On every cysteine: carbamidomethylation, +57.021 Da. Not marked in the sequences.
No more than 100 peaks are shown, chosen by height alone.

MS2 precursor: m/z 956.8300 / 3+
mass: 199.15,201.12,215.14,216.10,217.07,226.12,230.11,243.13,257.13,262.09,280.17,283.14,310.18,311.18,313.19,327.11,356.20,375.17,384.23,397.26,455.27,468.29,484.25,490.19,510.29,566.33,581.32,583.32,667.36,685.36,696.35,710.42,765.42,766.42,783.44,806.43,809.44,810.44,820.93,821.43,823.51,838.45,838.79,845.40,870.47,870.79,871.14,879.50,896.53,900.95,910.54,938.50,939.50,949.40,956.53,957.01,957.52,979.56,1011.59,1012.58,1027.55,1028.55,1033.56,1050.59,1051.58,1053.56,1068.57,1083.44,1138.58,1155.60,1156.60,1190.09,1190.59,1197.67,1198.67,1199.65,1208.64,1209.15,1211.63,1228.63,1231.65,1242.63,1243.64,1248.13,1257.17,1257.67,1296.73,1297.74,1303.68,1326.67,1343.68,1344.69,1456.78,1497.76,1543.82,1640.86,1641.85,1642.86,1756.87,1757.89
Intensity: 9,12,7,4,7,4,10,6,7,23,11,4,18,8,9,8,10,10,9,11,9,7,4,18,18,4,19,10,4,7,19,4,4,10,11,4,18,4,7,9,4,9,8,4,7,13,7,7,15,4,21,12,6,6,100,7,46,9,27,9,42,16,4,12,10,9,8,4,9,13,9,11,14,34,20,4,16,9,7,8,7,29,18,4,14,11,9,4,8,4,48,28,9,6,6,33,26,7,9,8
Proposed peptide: VVNAAQSLLTACPSITSQAFLDASIYK, probability 99%
Calculated monoisotopic mass: 2867.4739 Da | Precursor error: -2.0 ppm | Backbone bonds with an ion: 20 of 26 | Measured neutral mass: 2867.468 Da
Assignments:
199.15  b2
201.12  int SL
215.14  int LT
216.10  int QS
257.13  int NAA
310.18  y2
311.18  y2+i
313.19  b3
356.20  int VNAA
384.23  b4
455.27  b5
510.29  y4
581.32  y5
583.32  b6
696.35  y6
765.42  b8-18
766.42  b8-17
783.44  b8
809.44  y7
810.44  y7+i
820.93  y15^2
821.43  y15^2+i
879.50  b9-17
896.53  b9
900.95  y16^2
938.50  y8-18
939.50  y8-18+i
979.56  b10-18
1027.55  y9
1028.55  y9+i
1050.59  b11-18
1051.58  b11-17
1138.58  y10-17
1155.60  y10
1156.60  y10+i
1211.63  b12-17
1228.63  b12
1242.63  y11
1243.64  y11+i
1326.67  y12-17
1343.68  y12
1344.69  y12+i
1456.78  y13
1543.82  y14
1640.86  y15
1641.85  y15+i
1642.86  y15+2i

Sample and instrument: The sample originates from Homo sapiens. Sample details: strain: OVISE; material: cultured cells; genotype: ARID1A mutant with tet-inducible wild-type ARID1A; treatment: vehicle (DMSO); time: 96 h; medium: RPMI 1640 with 10% fetal calf serum. Protease used: trypsin. The fragmentation method was HCD.